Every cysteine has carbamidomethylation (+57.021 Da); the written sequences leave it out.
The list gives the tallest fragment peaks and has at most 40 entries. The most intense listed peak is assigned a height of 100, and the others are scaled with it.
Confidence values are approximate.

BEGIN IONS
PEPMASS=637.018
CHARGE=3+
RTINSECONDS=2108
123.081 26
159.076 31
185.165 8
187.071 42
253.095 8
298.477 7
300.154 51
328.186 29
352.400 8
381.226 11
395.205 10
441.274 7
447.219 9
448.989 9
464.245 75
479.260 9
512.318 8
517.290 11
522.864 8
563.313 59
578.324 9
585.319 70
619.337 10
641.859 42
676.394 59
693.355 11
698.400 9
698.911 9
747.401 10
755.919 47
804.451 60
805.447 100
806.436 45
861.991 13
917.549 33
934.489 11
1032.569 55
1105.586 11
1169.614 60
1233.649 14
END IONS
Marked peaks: 159.076 -> a2; 187.071 -> b2; 253.095 -> int(HD); 300.154 -> b3; 328.186 -> int(IVD); 447.219 -> y4-NH3; 464.245 -> y4; 479.260 -> int(DLIH); 563.313 -> y5; 585.319 -> y10²⁺; 641.859 -> y11²⁺; 676.394 -> y6; 698.400 -> y12²⁺; 747.401 -> y13-NH3²⁺; 755.919 -> y13²⁺; 804.451 -> y7; 805.447 -> y14²⁺; 861.991 -> y15²⁺; 917.549 -> y8; 1032.569 -> y9; 1105.586 -> b10; 1169.614 -> y10; 1233.649 -> b11
Best candidate: DAIVDLIHDIQIVSTTR
Confidence in the match: 0.99
Other candidates: none
Modified residues: none
Calculated monoisotopic mass: 1908.0316 Da
Share of listed intensity explained: 81%
Measured neutral mass: 1908.032 Da

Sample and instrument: The sample was taken from Homo sapiens. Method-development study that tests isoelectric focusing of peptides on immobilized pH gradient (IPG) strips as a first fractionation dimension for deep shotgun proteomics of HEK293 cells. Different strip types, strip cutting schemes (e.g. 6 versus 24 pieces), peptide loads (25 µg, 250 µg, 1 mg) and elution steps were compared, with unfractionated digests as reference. HEK293 protein digest; peptides focused on 7 cm IPG strips (pH 3-10 linear or other gradients), strips cut into pieces, peptides eluted and analysed by LC-MS/MS on a Q Exactive. Sample conditions: run type: fraction series; strain: HEK293; material: cells; fraction: 06. The peptide ions were fragmented by HCD.